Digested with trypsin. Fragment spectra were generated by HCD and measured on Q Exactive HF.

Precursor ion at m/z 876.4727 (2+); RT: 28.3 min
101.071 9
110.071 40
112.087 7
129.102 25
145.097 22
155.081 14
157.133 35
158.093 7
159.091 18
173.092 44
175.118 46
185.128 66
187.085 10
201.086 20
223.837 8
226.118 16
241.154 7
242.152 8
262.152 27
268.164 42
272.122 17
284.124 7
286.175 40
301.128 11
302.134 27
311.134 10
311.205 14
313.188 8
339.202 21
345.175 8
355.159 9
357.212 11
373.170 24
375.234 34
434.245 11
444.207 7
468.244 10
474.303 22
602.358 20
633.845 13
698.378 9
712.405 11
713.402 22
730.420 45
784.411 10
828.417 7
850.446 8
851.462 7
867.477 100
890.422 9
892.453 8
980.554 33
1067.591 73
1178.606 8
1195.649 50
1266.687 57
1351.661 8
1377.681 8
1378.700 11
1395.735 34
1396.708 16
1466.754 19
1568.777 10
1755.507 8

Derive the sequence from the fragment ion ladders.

The neutral mass calculated from the precursor m/z 876.4727 and charge 2+ is 1750.931 Da.

y series, reading in from the C-terminus, initial value water plus a proton (19.018):
y1 175.118: +156.100 = R
y2 262.152: +87.034 = S
y3 375.234: +113.082 = L/I
y4 474.303: +99.069 = V
y5 602.358: +128.055 = Q
y6 730.420: +128.062 = Q
y7 867.477: +137.057 = H
y8 980.554: +113.077 = L/I
y9 1067.591: +87.037 = S
y10 1195.649: +128.058 = Q
y11 1266.687: +71.038 = A
y12 1395.735: +129.048 = E
y13 1466.754: +71.019 = A
From the end of the y ladder to the whole peptide (MH+): 285.18 = unidentified residues

b ions, from the N-terminus, starting at a proton (1.007):
b2 185.128: +184.121 = a gap that fits A + L/I (order open)
b3 286.175: +101.047 = T
b4 357.212: +71.037 = A

Result: {184.121}TAEAQSLHQQVLSR, incomplete where a mass is shown. Mass does not tell L from I, so L stands for either.

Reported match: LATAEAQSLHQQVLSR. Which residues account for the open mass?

The gap of 184.121 is LA, calculated 184.121.
Whole peptide: calculated 1750.933 Da, measured 1750.931.

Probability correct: 99%
What each peak is: 175.118: y1+ | 262.152: y2+ | 375.234: y3+ | 474.303: y4+ | 602.358: y5+ | 730.420: y6+ | 867.477: y7+ | 980.554: y8+ | 1067.591: y9+ | 1195.649: y10+ | 1266.687: y11+ | 633.845: y11++ | 1395.735: y12+ | 1466.754: y13+ | 784.411: y14++ | 185.128: b2+ | 286.175: b3+ | 357.212: b4+ | 158.093: y1-NH3+ | 712.405: y6-H2O+ | 850.446: y7-NH3+ | 1378.700: y12-NH3+ | 268.164: b3-H2O+ | 339.202: b4-H2O+ | 468.244: b5-H2O+ | 157.133: a2+ | 145.097: AT-CO internal | 155.081: AT-H2O internal | 173.092: AT internal | 201.086: AE internal | 272.122: AEA internal | 284.124: TAE-H2O internal | 302.134: TAE internal | 373.170: ATAE internal | 101.071: Imm-Q | 110.071: Imm-H | 112.087: Imm-R-NH3